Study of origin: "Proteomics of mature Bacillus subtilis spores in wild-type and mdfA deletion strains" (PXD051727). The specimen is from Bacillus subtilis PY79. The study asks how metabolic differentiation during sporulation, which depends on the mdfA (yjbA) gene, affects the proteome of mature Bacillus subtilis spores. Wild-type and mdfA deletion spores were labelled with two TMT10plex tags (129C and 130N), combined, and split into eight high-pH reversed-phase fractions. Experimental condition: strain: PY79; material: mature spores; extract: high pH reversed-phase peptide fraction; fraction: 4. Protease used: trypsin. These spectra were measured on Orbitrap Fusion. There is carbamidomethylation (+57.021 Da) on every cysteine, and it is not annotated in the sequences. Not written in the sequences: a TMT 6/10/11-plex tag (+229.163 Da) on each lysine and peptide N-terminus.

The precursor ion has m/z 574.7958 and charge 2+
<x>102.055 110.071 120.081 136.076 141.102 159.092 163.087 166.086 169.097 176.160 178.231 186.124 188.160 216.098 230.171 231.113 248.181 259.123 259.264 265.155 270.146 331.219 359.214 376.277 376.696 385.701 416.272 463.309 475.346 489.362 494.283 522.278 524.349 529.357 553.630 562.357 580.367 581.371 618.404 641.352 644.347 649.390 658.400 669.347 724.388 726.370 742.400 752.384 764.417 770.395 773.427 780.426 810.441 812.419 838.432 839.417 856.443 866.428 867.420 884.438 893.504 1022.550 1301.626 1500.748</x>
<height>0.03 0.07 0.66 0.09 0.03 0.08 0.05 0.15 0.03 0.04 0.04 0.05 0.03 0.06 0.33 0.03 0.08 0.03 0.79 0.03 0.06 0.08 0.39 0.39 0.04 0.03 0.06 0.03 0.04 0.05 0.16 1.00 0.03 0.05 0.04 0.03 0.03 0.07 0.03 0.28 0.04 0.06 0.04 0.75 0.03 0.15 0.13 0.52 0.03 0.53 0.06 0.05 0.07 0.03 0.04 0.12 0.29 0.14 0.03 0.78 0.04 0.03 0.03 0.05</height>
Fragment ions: [(166.086, "y1"), (265.155, "y2"), (359.214, "b1"), (522.278, "b2"), (669.347, "b3"), (770.395, "b4"), (884.438, "b5"), (752.384, "b4-H2O"), (866.428, "b5-H2O"), (331.219, "a1"), (494.283, "a2"), (641.352, "a3"), (742.400, "a4"), (856.443, "a5"), (216.098, "internal TN"), (102.055, "imm(E)"), (120.081, "imm(F)"), (136.076, "imm(Y)"), (230.171, "tag ion")]
Suggested sequence: EYFTNVF (almost certain)
PTMs: only the fixed ones; Bonds covered: 6 of 6; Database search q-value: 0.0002; From protein: Cysteine desulfurase SufS (sufS, O32164); Position in protein: 400-406; Species: Bacillus subtilis